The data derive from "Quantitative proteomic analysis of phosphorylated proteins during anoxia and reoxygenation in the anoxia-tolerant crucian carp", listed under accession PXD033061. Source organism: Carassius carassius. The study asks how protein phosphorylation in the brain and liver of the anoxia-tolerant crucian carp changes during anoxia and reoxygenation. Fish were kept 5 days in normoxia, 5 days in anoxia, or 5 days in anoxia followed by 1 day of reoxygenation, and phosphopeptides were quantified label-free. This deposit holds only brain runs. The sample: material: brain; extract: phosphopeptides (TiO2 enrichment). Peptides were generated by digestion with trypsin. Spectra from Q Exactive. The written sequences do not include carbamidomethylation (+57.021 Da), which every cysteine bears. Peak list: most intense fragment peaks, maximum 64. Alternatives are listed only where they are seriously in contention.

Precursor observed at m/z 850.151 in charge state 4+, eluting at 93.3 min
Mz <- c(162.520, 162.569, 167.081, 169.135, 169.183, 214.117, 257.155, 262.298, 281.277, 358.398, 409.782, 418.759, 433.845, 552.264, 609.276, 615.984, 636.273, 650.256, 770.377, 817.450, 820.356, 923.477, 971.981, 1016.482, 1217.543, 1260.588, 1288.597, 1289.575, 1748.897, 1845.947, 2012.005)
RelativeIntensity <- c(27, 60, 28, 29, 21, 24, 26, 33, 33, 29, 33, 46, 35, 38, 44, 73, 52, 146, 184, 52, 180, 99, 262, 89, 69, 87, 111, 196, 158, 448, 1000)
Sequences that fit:
1) RGDSYGPSPVSGGAPS[Phospho]PPLMMEGPGRPPSAPVGR [90%]
Elemental formula: C142H226N43O48PS2; Monoisotopic mass: 3396.5744 Da; Explained intensity: 66%; Backbone bonds with an ion: 8 of 33; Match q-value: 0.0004; From protein: Transport and Golgi organization protein 1 homolog (mia3, A0A6P6RM90); Position in protein: 1584-1617; Precursor neutral mass: 3396.575 Da; Order not shown by the fragments: R1-G6, P7-S8, P9-V10, P15-S16, P18-R34
Ion assignments: b11²⁺ at 552.264, b13²⁺ at 609.276, y18³⁺ at 615.984, b6 at 636.273, b8 at 820.356, y18²⁺ at 923.477, b10 at 1016.482, b13 at 1217.543, b26-H3PO4²⁺ at 1260.588, b14 at 1288.597, y17 at 1748.897, y18 at 1845.947, y20-H3PO4 at 2012.005